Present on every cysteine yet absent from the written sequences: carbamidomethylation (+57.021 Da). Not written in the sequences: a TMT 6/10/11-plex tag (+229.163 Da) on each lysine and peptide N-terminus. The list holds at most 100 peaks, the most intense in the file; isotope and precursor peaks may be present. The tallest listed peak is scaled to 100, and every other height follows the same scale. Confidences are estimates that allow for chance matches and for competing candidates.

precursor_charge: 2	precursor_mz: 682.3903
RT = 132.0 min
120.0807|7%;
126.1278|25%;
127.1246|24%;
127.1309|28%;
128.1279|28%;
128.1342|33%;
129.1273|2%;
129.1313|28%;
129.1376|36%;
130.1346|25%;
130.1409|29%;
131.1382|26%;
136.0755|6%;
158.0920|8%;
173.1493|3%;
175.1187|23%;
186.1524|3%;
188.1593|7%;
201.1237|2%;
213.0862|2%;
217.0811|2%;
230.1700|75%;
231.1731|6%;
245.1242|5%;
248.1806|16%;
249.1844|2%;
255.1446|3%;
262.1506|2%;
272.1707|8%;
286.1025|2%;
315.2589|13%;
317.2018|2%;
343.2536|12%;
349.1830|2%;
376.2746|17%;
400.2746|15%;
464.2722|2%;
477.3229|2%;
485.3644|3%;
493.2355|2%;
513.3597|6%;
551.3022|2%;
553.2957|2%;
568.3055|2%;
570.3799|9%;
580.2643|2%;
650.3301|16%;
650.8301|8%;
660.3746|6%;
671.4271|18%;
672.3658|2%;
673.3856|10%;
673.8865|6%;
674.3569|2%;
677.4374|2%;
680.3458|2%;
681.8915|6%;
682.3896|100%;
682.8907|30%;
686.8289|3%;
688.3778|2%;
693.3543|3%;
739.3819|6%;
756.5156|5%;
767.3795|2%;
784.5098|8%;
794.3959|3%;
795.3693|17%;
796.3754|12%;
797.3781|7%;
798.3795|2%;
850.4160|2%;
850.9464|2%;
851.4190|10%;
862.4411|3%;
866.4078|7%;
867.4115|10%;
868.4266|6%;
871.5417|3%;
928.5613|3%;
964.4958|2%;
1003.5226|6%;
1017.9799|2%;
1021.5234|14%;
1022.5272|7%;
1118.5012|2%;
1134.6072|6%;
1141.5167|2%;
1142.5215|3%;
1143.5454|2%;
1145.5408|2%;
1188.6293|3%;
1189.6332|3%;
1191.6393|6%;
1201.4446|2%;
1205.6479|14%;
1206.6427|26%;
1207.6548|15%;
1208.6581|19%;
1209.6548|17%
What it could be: {"LGLGTISGSSSR": "99%"}
Elemental formula: C54[13C]4H103N16[15N]O20 | Theoretical neutral mass: 1362.7670 Da | Precursor mass error: -0.7 ppm | Explained intensity: 67% | Protein: Myotubularin-related protein 13 (SBF2, Q86WG5) | Position in protein: 1121-1132 | Protein's organism: Homo sapiens
What each peak is: 682.39 [precursor^2], 230.17 [cleaved tag], 129.14 [reporter ion], 128.13 [reporter ion], 682.89 [precursor^2 isotope], 130.14 [reporter ion], 129.13 [reporter ion], 128.13 [reporter ion], 127.13 [reporter ion], 131.14 [reporter ion], 126.13 [reporter ion], 130.13 [reporter ion], 127.12 [reporter ion], 175.12 [y1], 671.43 [b5], 400.27 [b2], 1021.52 [y11], 315.26 [a1], 343.25 [b1], 851.42 [y9], 673.39 [precursor-H2O^2], 570.38 [b4], 158.09 [y1-NH3], 784.51 [b6], 1022.53 [y11 isotope], 673.89 [precursor-H2O^2 isotope], 513.36 [b3], 231.17 [cleaved tag isotope], 1003.52 [y11-H2O], 245.12 [y2-NH3], 756.52 [a6], 928.56 [b8], 485.36 [a3], 794.40 [y8], 871.54 [b7], 693.35 [y7], 262.15 [y2], 493.24 [y5], 349.18 [y3], 580.26 [y6], 129.13 [reporter ion], 964.50 [y10]

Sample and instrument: The biological material was derived from Homo sapiens. The sample: material: lung tissue; clinical group: never-smoker lung adenocarcinoma without EGFR or ALK alteration; extract: tryptic peptides, high-pH reversed-phase fraction, global proteome; fraction: 18. The protein sample was treated with trypsin for digestion. Data were collected with HCD fragmentation on Q Exactive.